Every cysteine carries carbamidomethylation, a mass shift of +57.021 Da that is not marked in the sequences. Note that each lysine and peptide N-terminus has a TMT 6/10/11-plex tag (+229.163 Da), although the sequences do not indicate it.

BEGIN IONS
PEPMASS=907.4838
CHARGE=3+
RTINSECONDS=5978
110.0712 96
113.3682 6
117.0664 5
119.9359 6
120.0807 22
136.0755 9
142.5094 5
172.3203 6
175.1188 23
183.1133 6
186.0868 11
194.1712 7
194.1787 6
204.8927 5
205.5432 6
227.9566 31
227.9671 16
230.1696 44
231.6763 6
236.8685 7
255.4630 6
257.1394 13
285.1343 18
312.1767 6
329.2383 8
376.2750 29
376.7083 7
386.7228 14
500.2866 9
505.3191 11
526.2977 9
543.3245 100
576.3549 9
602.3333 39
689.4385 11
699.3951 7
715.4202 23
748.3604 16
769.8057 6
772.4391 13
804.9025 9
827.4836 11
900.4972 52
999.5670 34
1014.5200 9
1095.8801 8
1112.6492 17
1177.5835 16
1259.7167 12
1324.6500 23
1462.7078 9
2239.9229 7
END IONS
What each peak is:
175.1188 y(1) +R
543.3245 y(5)
1014.5200 y(9)
1177.5835 y(10) +Y
1324.6500 y(11) +F
329.2383 b(1) +V
602.3333 b(4) +TGD
715.4202 b(5) +L
772.4391 b(6) +G
900.4972 b(7) +Q
999.5670 b(8) +V
1112.6492 b(9) +L
1259.7167 b(10) +F
526.2977 y(5)-NH3
186.0868 int(GQ)
257.1394 int(FH-CO)
285.1343 int(FH)
110.0712 immonium H
120.0807 immonium F
136.0755 immonium Y
230.1696 cleaved tag
Potential peptides:
1. VTGDLGQVLFHFYNLEDPASIR (very high, 99%)
Modifications: only the fixed ones
Explained intensity: 67%
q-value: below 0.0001
Stretches of unproven order: T2-D4, N14-D17, P18-I21

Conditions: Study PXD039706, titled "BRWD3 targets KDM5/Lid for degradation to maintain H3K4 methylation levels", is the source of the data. Sample species: Drosophila melanogaster. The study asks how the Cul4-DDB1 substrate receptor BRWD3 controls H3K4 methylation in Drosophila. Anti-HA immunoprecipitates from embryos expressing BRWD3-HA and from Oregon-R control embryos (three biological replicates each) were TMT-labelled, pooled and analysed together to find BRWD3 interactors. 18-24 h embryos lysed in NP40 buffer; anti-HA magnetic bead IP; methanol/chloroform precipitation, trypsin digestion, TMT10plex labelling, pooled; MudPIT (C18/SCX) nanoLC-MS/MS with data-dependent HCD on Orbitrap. The sample: material: embryos; time: 18-24 h after egg laying; extract: anti-HA immunoprecipitation; mixed conditions: BRWD3-HA IP and Oregon-R control IP, 3 replicates each. The protease here was trypsin. The spectra come from Orbitrap Fusion, and fragmentation was by HCD.